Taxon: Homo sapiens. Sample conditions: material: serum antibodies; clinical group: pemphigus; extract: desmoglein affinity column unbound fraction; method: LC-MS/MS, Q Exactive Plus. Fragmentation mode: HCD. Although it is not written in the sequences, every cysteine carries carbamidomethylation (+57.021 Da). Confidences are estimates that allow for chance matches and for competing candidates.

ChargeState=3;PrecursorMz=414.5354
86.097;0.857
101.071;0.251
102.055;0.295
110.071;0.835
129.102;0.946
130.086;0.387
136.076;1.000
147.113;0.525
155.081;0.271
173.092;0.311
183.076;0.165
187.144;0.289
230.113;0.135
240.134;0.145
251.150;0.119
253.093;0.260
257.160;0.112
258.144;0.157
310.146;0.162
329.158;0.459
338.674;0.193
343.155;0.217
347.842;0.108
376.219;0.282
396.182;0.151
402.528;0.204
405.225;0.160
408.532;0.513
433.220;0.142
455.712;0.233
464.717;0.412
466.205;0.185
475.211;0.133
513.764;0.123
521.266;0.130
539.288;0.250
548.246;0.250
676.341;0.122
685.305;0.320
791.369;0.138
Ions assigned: y1 +K (147.11) | y3 +TQ (376.22) | y5 +HY (676.34) | y5²⁺ (338.67) | y6 +N[Deamidated] (791.37) | y7²⁺ +H (464.72) | y7³⁺ (310.15) | y8³⁺ +L (347.84) | b9²⁺ (548.25) | y1-H2O (129.10) | y1-NH3 (130.09) | y2-H2O (257.16) | y2-NH3 (258.14) | y7-H2O²⁺ (455.71) | b2-H2O (183.08) | b4-H2O (433.22) | b6-H2O (685.31) | b6-H2O²⁺ (343.16) | b8-H2O²⁺ (475.21) | a1 (102.06) | a2 (173.09) | prec-H2O³⁺ (408.53) | TQ internal (230.11) | LH internal (251.15) | HN[Deamidated] internal (253.09) | L/I immonium (86.10) | Q immonium (101.07) | H immonium (110.07) | Y immonium (136.08)
Interpretation: EALHN[Deamidated]HYTQK
Probability correct: 99%
Not ruled out: n/a
PTMs: deamidation on N5
Chemical formula: C54H80N16O18
Precursor error: +0.6 ppm
Intensity explained: 80%
Bond coverage: 6 of 9
Observed mass: 1240.584 Da
Stretches of unproven order: E1-A2, H6-Y7, T8-Q9